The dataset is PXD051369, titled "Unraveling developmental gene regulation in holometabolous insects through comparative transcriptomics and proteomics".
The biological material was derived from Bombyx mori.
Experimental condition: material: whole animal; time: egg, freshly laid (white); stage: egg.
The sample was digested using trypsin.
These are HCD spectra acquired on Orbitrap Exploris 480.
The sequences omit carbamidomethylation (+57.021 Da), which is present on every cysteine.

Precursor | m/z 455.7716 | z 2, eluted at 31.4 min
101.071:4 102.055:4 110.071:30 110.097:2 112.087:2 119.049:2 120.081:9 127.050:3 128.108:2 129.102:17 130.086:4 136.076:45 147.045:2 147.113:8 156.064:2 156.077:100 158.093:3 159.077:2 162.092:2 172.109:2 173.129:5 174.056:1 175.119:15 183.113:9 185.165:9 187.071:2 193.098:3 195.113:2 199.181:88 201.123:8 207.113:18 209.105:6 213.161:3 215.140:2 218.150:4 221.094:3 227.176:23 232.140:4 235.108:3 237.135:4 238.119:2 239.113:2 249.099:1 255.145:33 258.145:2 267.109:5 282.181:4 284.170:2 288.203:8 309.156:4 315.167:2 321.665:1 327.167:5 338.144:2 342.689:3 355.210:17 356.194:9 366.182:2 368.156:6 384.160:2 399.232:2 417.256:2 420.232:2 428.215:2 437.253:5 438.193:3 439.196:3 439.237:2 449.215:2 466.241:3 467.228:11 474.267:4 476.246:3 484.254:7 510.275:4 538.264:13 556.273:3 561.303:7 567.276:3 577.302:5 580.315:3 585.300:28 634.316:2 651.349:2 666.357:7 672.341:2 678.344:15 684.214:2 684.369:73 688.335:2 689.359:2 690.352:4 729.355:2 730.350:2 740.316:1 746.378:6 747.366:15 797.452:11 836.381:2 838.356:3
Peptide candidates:
- LIVTEHAK - very high
Mods: none
Chemical formula: C41H71N11O12
Calculated mass: 909.5284 Da
Intensity explained: 43%
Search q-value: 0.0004
Observed mass: 909.529 Da
Stretches of unproven order: none
Ions assigned:
147.113 → y(1)
218.150 → y(2)
355.210 → y(3)
484.254 → y(4)
585.300 → y(5)
684.369 → y(6)
342.689 → y(6)++
797.452 → y(7)
399.232 → y(7)++
227.176 → b(2)
129.102 → y(1)-H2O
130.086 → y(1)-NH3
201.123 → y(2)-NH3
466.241 → y(4)-H2O
467.228 → y(4)-NH3
666.357 → y(6)-H2O
199.181 → a(2)
338.144 → int. EHA
368.156 → int. TEH
439.196 → int. TEHA
102.055 → imm E
110.071 → imm H